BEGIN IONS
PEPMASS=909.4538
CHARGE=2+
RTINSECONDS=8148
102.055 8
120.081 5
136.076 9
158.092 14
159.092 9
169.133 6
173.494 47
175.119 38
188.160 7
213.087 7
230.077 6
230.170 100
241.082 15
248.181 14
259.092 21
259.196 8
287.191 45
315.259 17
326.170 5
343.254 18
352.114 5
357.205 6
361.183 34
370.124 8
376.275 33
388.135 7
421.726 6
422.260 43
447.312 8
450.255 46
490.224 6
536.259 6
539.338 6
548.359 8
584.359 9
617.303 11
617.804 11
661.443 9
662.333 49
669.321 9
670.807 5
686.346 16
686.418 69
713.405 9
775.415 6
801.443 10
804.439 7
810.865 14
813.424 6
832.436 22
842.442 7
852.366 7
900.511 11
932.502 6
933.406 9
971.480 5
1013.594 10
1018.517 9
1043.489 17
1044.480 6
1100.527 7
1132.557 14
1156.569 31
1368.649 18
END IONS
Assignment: [TMT6plex]-GYPDIGWNPVEGER
Conf.: 99%
Formula: C79[13C]4H121N20[15N]O25
Calculated monoisotopic mass: 1816.8947 Da
Error: -0.9 ppm
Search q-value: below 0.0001
Residues whose order the peaks leave open: P3-D4, P9-V10, G12-E13
Peaks accounted for:
* 102.055 = immonium E
* 136.076 = immonium Y
* 158.092 = y1-NH3
* 159.092 = immonium W
* 175.119 = y1
* 213.087 = int. PD
* 230.170 = whole tag
* 259.196 = a1
* 287.191 = b1
* 326.170 = int. PDI
* 361.183 = y3
* 422.260 = a2
* 450.255 = b2
* 490.224 = y4
* 662.333 = b4
* 669.321 = y6-NH3
* 686.346 = y6
* 775.415 = b5
* 804.439 = a6
* 832.436 = b6
* 1018.517 = b7
* 1043.489 = y9
* 1132.557 = b8
* 1156.569 = y10
* 1368.649 = y12

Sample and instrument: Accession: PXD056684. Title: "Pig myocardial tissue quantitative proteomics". Source organism: Sus scrofa domesticus. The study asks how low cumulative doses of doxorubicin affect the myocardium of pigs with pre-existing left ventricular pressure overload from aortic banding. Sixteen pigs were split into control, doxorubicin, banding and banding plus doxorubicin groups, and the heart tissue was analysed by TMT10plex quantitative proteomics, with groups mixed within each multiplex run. Digestion of the proteins employed trypsin. Note that the data were acquired on Orbitrap Fusion with HCD fragmentation.